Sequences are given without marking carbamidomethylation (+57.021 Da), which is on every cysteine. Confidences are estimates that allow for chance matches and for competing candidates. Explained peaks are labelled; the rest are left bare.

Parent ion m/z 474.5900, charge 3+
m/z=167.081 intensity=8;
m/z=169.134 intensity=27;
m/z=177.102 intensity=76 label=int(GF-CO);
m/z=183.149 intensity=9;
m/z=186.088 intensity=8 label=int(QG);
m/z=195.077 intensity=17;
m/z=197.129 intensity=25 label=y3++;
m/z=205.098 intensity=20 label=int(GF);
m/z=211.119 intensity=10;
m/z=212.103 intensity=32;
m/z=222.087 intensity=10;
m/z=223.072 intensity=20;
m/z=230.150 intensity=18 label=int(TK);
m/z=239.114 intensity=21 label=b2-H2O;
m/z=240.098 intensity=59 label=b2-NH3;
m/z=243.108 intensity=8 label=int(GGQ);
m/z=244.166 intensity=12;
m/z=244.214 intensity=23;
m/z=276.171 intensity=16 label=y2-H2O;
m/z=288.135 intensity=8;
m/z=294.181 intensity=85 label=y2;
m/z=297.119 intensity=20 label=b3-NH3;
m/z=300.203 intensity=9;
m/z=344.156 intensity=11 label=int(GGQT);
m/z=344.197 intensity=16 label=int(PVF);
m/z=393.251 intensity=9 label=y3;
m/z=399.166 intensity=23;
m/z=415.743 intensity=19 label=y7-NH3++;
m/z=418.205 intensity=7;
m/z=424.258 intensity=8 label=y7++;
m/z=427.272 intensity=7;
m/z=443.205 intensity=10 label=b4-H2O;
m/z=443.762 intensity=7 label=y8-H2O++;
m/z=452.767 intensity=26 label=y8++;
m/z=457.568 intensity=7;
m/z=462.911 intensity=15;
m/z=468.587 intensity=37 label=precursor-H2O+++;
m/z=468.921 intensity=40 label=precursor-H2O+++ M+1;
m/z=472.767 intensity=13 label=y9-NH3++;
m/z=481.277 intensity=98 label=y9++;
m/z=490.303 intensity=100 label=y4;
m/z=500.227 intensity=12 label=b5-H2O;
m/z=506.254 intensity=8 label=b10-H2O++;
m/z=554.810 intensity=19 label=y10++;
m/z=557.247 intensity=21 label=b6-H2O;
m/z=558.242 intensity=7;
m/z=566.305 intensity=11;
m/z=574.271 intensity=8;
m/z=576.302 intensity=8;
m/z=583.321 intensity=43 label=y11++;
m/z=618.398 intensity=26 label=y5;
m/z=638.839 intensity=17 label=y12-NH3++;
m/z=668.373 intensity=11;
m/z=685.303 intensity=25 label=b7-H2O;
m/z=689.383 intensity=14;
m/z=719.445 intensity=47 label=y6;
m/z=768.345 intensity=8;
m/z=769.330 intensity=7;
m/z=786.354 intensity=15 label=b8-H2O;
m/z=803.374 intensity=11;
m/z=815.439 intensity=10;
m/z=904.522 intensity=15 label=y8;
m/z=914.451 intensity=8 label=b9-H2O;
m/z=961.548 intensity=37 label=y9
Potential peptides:
  QQGFGGQTKPVFK: 0.99
Mods: none
Chemical formula: C65H100N18O18
Error: +1.3 ppm
Intensity explained: 75%
Bonds covered: 10 of 12
Protein: 60S ribosomal protein L44, putative (EHI_092120, C4LS99)
Location: 45-57
Neutral mass: 1420.748 Da
Residues whose order the peaks leave open: F12-K13

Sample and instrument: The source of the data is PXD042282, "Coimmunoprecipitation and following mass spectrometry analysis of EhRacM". organism=Entamoeba histolytica HM-1:IMSS. DSP crosslinking, anti-HA agarose immunoprecipitation, HA-peptide elution; SP3 cleanup, reduction/alkylation, on-bead trypsin digestion; nanoLC C18 reverse-phase, Orbitrap Fusion Lumos DDA with HCD; Mascot/Scaffold search. The sample: strain: HM-1:IMSS; material: trophozoites; genotype: HA-EhRacM overexpression; treatment: DSP crosslinking; medium: BIS medium; extract: anti-HA co-immunoprecipitation eluate. Proteolysis: trypsin. Analysis was carried out on Orbitrap Fusion Lumos.